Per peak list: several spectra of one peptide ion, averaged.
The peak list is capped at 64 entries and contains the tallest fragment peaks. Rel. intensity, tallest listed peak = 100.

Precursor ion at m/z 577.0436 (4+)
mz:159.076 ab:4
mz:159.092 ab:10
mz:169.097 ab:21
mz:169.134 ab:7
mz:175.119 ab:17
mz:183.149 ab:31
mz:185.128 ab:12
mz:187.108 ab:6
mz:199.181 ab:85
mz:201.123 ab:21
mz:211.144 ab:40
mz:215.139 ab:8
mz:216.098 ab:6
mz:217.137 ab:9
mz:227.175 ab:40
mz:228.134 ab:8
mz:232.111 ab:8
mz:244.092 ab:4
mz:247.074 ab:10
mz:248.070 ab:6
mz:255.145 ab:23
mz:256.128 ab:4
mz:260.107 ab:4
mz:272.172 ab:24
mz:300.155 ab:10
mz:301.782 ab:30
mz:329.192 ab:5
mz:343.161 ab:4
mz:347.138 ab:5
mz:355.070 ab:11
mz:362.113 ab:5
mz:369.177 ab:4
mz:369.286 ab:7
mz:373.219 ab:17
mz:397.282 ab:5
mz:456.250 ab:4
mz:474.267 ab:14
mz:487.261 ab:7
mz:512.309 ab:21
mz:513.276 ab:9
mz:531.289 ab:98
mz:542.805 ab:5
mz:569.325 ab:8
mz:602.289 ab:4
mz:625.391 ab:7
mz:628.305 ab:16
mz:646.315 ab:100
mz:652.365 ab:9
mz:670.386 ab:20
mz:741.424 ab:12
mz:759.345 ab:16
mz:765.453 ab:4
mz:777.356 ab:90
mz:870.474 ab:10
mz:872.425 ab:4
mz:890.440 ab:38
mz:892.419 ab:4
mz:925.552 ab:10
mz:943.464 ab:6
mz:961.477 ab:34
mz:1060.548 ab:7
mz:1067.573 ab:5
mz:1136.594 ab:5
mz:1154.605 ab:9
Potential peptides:
  IIGIDLGTTNSC(+57.02)VAIMDGTTPR (99%)
Molecular formula: C96H165N27O34S2 | Bonds covered: 14 of 21 | Residues the ladder does not order: G3-I4, G7-C12
Ions assigned:
y1 +R	175.12
y2 +P	272.17
y3 +T	373.22
y4 +T	474.27
y5 +G	531.29
y6 +D	646.32
y7 +M	777.36
y8 +I	890.44
y9 +A	961.48
y10 +V	1060.55
b2 +II	227.18
b4 +GI	397.28
b5 +D	512.31
b6 +L	625.39
y2-NH3	255.15
y4-H2O	456.25
y5-H2O	513.28
y6-H2O	628.31
y7-H2O	759.35
y8-H2O	872.43
y9-H2O	943.46
b8-H2O	765.45
b11-H2O	1067.57
a2	199.18
a4	369.29
int(GT)	159.08
int(AI)	185.13
int(TN)	216.10
int(C(+57.02)V-CO)	232.11
int(MD)	247.07
int(SC(+57.02))	248.07
int(C(+57.02)V)	260.11
int(TTP)	300.16
int(SC(+57.02)V)	347.14
int(NSC(+57.02))	362.11

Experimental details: This one is from Escherichia coli. Fragmentation method: HCD.